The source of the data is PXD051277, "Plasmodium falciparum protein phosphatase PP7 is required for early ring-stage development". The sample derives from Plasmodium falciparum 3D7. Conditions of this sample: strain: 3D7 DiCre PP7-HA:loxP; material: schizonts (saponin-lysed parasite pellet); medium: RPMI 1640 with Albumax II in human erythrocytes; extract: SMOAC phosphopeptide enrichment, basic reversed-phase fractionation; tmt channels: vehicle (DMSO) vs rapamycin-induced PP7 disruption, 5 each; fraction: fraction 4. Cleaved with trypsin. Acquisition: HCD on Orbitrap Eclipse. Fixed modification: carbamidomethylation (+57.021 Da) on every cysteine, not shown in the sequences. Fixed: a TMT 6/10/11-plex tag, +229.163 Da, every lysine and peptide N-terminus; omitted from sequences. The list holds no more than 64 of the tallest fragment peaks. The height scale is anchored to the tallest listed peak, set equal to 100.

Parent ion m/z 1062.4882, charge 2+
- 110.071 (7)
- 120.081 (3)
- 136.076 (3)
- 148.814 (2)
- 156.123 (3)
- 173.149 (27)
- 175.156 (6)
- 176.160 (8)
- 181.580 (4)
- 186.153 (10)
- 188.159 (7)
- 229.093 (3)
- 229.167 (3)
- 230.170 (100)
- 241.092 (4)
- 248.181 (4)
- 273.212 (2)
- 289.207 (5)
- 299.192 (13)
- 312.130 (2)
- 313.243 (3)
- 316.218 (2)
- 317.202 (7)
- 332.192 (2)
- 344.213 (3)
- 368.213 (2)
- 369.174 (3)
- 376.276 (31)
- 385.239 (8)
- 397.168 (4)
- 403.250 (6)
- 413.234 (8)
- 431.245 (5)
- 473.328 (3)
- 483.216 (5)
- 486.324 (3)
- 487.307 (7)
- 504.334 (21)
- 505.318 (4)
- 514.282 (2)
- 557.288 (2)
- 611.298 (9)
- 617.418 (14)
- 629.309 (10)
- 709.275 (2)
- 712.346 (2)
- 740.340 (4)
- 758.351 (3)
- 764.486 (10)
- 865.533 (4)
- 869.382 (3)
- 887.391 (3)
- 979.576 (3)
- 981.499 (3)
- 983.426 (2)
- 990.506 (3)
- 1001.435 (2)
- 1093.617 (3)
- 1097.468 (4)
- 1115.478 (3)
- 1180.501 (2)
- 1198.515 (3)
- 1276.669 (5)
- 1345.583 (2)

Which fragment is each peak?
* 376.276 = y1+
* 504.334 = y2+
* 617.418 = y3+
* 764.486 = y4+
* 865.533 = y5+
* 979.576 = y6+
* 1093.617 = y7+
* 397.168 = b1+
* 486.324 = y2-H2O+
* 487.307 = y2-NH3+
* 413.234 = b2-H3PO4+
* 709.275 = b4-CH4SO+
* 369.174 = a1+
* 483.216 = a2+
* 120.081 = imm F
* 230.170 = intact tag

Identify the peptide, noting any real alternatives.
- S[Phospho]NM[Oxidation]DEENNTFIQK: almost certain

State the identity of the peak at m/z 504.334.
Assignment for m/z 504.334: y2+, i.e. the last 2 residues (QK), charge 1+.

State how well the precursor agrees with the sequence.
From the calculated m/z, 1062.4897, an error of -1.4 ppm follows.